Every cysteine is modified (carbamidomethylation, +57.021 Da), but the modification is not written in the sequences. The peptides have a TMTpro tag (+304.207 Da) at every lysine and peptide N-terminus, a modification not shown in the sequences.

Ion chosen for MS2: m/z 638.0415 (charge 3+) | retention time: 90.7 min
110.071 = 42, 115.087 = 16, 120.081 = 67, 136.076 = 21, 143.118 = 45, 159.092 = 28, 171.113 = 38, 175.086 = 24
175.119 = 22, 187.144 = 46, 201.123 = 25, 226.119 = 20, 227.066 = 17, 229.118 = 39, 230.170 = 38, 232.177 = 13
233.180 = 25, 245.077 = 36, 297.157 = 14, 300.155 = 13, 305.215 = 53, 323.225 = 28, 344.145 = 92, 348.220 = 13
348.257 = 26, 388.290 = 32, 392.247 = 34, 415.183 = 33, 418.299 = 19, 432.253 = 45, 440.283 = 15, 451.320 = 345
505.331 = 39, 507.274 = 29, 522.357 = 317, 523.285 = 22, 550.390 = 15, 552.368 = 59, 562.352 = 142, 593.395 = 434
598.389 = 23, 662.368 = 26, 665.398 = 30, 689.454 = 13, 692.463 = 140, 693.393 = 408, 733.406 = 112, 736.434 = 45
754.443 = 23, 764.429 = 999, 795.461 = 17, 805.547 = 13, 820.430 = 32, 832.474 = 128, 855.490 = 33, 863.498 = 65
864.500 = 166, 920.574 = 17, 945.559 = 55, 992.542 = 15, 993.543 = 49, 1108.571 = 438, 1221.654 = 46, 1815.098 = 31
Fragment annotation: 143.12 -> internal-LG-CO, 171.11 -> internal-LG, 201.12 -> internal-VE-CO, 227.07 -> internal-ED-H2O, 229.12 -> internal-VE, 245.08 -> internal-ED, 300.16 -> internal-AVE, 305.22 -> tag ion, 344.15 -> internal-VED, 392.25 -> b_1, 415.18 -> internal-AVED, 451.32 -> y_1, 505.33 -> b_2, 522.36 -> y_2, 562.35 -> b_3, 593.40 -> y_3, 665.40 -> a_4, 692.46 -> y_4, 693.39 -> b_4, 736.43 -> a_5, 764.43 -> b_5, 805.55 -> y_5, 863.50 -> b_6, 920.57 -> y_6, 992.54 -> b_7
Possible identities:
#1 SLGMAVEDLVAAK (confident)
Mods: only the fixed ones | Chemical formula: C72[13C]14H148N16[15N]4O25S | Monoisotopic mass: 1911.0996 Da | Precursor mass error: +1.6 ppm | Matched intensity: 65% | Bonds covered: 12 of 12 | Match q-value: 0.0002 | Protein match: Ketimine reductase mu-crystallin (Crym, Q9QYU4) | Location: 291-303 | Protein's organism: Rattus norvegicus | Precursor neutral mass: 1911.103 Da

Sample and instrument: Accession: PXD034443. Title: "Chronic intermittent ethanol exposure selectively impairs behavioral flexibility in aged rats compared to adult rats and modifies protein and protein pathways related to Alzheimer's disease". The biological source of the sample is Rattus norvegicus. The sample: material: hippocampus; time: aged (70 weeks old at start); tmt mix: ethanol gavage and water gavage rats; fraction: 10. Proteolytic enzyme: trypsin. Measurements were performed with Q Exactive HF as the instrument.